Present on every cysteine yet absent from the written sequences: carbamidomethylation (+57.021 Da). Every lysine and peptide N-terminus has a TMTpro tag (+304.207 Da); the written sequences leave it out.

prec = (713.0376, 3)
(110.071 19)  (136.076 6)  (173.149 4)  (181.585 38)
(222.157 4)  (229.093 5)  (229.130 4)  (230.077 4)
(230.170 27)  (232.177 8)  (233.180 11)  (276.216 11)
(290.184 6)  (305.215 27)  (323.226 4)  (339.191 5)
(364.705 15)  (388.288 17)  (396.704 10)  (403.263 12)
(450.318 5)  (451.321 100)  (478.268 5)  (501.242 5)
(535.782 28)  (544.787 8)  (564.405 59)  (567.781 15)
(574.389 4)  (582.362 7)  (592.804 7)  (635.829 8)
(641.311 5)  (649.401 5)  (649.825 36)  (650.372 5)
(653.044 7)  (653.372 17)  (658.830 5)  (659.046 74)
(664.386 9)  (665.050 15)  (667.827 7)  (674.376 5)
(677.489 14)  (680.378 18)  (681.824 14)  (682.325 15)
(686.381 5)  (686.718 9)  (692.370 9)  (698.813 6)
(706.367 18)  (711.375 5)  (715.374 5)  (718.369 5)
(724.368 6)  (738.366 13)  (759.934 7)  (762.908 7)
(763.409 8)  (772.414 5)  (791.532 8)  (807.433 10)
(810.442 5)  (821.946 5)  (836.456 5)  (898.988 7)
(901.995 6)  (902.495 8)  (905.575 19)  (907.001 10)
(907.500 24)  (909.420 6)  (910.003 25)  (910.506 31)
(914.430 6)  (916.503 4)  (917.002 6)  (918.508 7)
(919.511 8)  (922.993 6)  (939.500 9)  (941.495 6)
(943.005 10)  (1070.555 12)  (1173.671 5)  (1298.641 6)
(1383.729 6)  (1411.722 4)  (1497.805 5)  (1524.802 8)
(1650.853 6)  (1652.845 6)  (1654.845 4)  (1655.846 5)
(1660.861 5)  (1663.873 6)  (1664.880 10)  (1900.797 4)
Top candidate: M[Oxidation]S[Phospho]RDVQDNNLIK (confident, 99%)
Modified residues: oxidation on M1 and phosphorylation on S2
Chemical formula: C74[13C]14H152N21[15N]4O31PS
Calculated monoisotopic mass: 2136.0896 Da
Intensity explained: 28%
Backbone bonds with an ion: 6 of 11
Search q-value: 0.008
Protein match: HECT-type E3 ubiquitin transferase (PF3D7_0826100, Q8IB94)
Position in protein: 2054-2065
Taxon: Plasmodium falciparum
Observed mass: 2136.091 Da
Residues the ladder does not order: M1-S2, R3-D7
Peak labels:
451.321  y1
564.405  y2
677.489  y3
791.532  y4
905.575  y5
759.934  y10²⁺
339.191  b3-H3PO4²⁺
396.704  b4-H3PO4²⁺
567.781  b7-H3PO4²⁺
681.824  b9-H3PO4²⁺
738.366  b10-H3PO4²⁺
680.378  precursor-H3PO4³⁺
305.215  cleaved tag
682.325  b9-H3PO4²⁺ isotope

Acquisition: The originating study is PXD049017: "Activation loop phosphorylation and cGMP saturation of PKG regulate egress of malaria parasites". Source organism: Plasmodium falciparum 3D7. Recorded for this sample: strain: 3D7; material: schizonts; treatment: compound 2 for 2 h then washout for 15 min; extract: phosphopeptides (SMOAC TiO2 and Fe-NTA), high pH reversed-phase fraction; tmt mix: PKG-GFP control, pkg T695A and pkg T695E lines (rapamycin treated), 3 biological x 2 technical replicates; fraction: 4. Proteolysis: trypsin. Precursors were fragmented using HCD; instrument: Orbitrap Eclipse.